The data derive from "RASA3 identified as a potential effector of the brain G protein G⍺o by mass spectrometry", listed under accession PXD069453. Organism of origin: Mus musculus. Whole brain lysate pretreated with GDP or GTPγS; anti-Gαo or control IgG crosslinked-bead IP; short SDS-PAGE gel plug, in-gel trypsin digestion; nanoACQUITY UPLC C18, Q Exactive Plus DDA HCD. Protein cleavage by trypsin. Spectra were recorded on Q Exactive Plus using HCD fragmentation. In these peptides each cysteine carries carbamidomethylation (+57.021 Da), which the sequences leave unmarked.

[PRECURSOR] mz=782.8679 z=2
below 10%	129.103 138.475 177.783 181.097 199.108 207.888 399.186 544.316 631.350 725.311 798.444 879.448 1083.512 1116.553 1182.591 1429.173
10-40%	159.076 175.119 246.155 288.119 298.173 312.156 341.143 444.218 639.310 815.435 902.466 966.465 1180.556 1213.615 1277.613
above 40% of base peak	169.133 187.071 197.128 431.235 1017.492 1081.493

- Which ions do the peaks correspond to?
    159.076 a2
  169.133 int PV-CO
  175.119 y1
  181.097 int TP-H2O
  187.071 b2
  197.128 int PV
  199.108 int TP
  246.155 y2
  288.119 b3
  298.173 int TPV
  312.156 int PVN(+0.98)
  399.186 int PVN(+0.98)S
  431.235 y4
  544.316 y5
  631.350 y6
  639.310 y12++
  815.435 y8-CH4SO
  902.466 y9-CH4SO
  966.465 y9
  1017.492 y10-CH4SO
  1081.493 y10
  1180.556 y11
  1213.615 y12-CH4SO
  1277.613 y12

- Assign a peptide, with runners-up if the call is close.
  - GETPVN(+0.98)STM(+15.99)SIGQAR (confidence 99%)

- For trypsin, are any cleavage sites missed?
  The peptide contains none.

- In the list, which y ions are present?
  y1, y2, y4, y5, y6, y9, y10, y11 and y12.

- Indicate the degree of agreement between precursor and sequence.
  Calculation gives m/z 782.8672, hence an error of +0.9 ppm.